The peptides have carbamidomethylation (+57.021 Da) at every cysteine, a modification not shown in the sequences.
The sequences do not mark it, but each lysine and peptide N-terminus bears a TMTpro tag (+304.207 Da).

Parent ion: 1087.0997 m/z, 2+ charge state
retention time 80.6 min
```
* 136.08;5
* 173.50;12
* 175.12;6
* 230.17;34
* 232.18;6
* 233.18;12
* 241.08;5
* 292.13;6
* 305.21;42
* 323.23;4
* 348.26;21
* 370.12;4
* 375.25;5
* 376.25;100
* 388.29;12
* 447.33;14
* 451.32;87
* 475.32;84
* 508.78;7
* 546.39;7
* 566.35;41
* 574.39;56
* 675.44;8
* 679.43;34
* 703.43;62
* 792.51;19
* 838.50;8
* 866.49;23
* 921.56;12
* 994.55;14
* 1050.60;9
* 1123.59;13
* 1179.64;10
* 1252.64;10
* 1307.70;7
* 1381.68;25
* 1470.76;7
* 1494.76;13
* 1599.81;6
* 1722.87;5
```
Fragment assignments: 376.25 = b1 | 451.32 = y1 | 475.32 = b2 | 703.43 = b4 | 574.39 = b3 | 305.21 = whole tag | 566.35 = y2 | 679.43 = y3 | 1381.68 = b9 | 866.49 = b5 | 348.26 = a1 | 792.51 = y4 | 447.33 = a2 | 994.55 = b6 | 1494.76 = b10 | 1123.59 = b7 | 921.56 = y5 | 1252.64 = b8 | 1179.64 = y7 | 1050.60 = y6 | 838.50 = a5 | 675.44 = a4 | 546.39 = a3 | 1470.76 = y9 | 1307.70 = y8 | 1599.81 = y10 | 292.13 = int. YQ | 136.08 = imm Y | 1722.87 = b12
Sequences that fit:
1. AVVEYQEEELLDK (almost certain, 99%)
PTMs: only the fixed ones; Calculated mass: 2172.1811 Da; Error: +1.7 ppm; Precursor neutral mass: 2172.185 Da

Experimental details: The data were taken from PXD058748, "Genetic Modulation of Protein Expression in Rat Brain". This sample is of Rattus norvegicus origin. Experimental condition: material: whole brain. enzyme=trypsin. Peptides were fragmented with HCD and the spectra were recorded on Orbitrap Fusion.